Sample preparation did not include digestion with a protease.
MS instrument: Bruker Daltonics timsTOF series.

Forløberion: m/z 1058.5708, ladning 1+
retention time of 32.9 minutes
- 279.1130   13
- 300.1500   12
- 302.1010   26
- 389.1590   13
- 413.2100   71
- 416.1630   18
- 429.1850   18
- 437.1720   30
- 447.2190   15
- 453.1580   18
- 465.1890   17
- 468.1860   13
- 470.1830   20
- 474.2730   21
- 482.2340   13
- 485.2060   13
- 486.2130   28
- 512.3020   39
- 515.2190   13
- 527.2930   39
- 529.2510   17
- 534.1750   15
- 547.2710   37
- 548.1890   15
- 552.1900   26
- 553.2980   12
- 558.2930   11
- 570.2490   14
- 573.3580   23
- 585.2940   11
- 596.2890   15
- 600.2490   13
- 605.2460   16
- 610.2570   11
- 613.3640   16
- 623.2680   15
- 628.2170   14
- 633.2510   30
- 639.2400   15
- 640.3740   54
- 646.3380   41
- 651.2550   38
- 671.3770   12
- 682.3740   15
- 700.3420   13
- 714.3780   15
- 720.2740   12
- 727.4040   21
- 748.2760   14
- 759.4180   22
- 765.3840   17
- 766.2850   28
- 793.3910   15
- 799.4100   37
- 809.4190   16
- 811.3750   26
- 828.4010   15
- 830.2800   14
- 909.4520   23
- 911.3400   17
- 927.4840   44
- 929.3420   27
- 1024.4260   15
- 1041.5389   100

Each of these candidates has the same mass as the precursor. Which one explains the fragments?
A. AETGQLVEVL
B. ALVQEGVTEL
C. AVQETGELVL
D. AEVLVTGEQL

Which one? D, AEVLVTGEQL. Matched b and y fragment ions: 2 for A, 1 for B, 3 for C and 8 for D.

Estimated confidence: 99%
Peak annotations:
y5 547.2710
y6 646.3380
y7 759.4180
b3 300.1500
b5 512.3020
b6 613.3640
b8 799.4100
b9 927.4840
y5-H2O 529.2510
b9-H2O 909.4520
parent-NH3 1041.5389